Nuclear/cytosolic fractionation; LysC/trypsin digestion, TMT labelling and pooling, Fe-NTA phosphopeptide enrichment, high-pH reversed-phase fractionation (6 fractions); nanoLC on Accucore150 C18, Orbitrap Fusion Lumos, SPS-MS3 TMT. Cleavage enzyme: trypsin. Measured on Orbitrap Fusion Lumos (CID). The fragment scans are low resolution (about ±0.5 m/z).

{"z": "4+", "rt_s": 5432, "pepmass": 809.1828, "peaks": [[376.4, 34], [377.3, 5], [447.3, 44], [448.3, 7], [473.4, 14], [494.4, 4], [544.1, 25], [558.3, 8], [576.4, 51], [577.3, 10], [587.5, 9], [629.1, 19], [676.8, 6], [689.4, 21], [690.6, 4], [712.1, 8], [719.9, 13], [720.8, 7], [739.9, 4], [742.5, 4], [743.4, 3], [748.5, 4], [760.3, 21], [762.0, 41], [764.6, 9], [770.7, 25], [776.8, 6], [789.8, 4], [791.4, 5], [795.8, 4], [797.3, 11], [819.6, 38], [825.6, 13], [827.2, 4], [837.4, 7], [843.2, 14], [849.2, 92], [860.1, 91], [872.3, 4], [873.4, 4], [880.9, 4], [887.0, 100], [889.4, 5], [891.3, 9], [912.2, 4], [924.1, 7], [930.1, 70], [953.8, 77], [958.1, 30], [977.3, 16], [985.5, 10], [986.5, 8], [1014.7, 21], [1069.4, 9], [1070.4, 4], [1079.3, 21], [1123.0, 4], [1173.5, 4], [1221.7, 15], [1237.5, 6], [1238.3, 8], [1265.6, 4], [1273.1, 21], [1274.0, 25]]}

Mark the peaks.
376.4  y1
447.3  y2
576.4  y3
689.4  y4
760.3  y5
889.4  y6
494.4  b7(2+)
544.1  b8(2+)
1173.5  b9
587.5  b9(2+)
762.0  b12(2+)
860.1  b14(2+)
958.1  b16(2+)
1014.7  b17(2+)
1079.3  b18(2+)
558.3  y3-H2O
742.5  y5-H2O
629.1  b10-H3PO4(2+)
1273.1  b22(2+) or y22-H2O(2+)
377.3  y1 M+1
448.3  y2 M+1
577.3  y3 M+1
690.6  y4 M+1

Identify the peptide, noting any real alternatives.
1. [TMT6plex]-RPSTSQTVST[Phospho]PAPVPVIESTEAIEAK[TMT6plex] - highly likely, 90%